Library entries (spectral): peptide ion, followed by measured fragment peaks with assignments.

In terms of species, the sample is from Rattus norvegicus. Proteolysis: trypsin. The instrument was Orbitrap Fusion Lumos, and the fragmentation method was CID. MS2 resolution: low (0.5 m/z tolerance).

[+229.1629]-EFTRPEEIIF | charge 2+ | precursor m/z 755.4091
359.20 6 [b1+]
495.29 12 [b6++]
535.00 18
545.85 9
551.26 9
559.82 42 [b7++]
590.31 5 [b3-NH3+]
602.35 9
607.48 6
616.38 64 [b8++]
656.09 6
658.87 30
672.16 7
672.92 100 [b9++]
673.82 5
681.87 23
690.00 5
700.07 8
717.36 7
719.31 5
721.45 7
733.39 8
734.39 7
737.29 7
738.47 5
739.50 8
743.71 5
746.36 27
747.42 5
895.60 7
944.61 5
1101.56 8 [b7-NH3+]
1118.57 6 [b7+]
1151.60 13 [y9+]
1195.64 5
1214.65 7 [b8-NH3+]
1231.65 19 [b8+]
1280.67 5
1351.69 25
1352.70 9
Match confidence: secure

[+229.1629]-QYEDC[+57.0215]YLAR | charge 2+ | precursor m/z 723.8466
230.23 3
358.25 10 [b1+]
499.18 4
519.24 7
521.22 5 [b2+]
633.19 4 [b3-NH3+]
650.25 17 [b3+]
658.91 5
674.02 4
678.44 12
680.17 3
681.08 4
682.27 100 [y5+]
683.27 7 [y5+ 13C]
692.19 8
693.25 4
700.94 4
702.90 4
705.45 16
706.28 6
707.54 4
711.74 10
715.03 39 [parent-H2O++]
765.41 94 [b4+]
797.33 16 [y6+]
834.36 6
925.42 14 [b5+]
926.38 10 [y7+]
978.46 4
1088.50 15 [b6+]
1089.46 30 [y8+]
1200.47 4
1201.58 14 [b7+]
1217.55 8
1271.59 4
1272.61 14 [b8+]
1288.60 42
1289.55 9
1290.51 9
1292.59 4
Match confidence: secure

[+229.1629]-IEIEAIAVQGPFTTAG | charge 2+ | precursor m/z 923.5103
328.15 2
557.28 3 [a3+]
575.28 3 [y6-H2O+]
593.29 5 [y6+]
650.25 42 [y7+]
711.99 4
714.40 2 [b4+]
747.59 13
778.36 60 [y8+]
784.45 3
785.55 5 [b5+]
791.01 3
797.29 20
799.95 15
802.31 3
819.56 3
832.49 24
840.86 6
841.54 25
855.33 3
867.86 2
873.47 4
877.14 100
878.69 3
885.89 3
892.47 4
897.43 3
898.55 62 [b6+]
899.55 3 [b6+ 13C]
905.50 21
914.47 4 [parent-H2O++]
948.50 46 [y10+]
969.60 33 [b7+]
1061.59 4 [y11+]
1068.71 80 [b8+]
1132.52 3 [y12+]
1196.76 65 [b9+]
1197.71 4 [b9+ 13C]
1253.73 9 [b10+]
1497.94 3 [b12+]
Match confidence: secure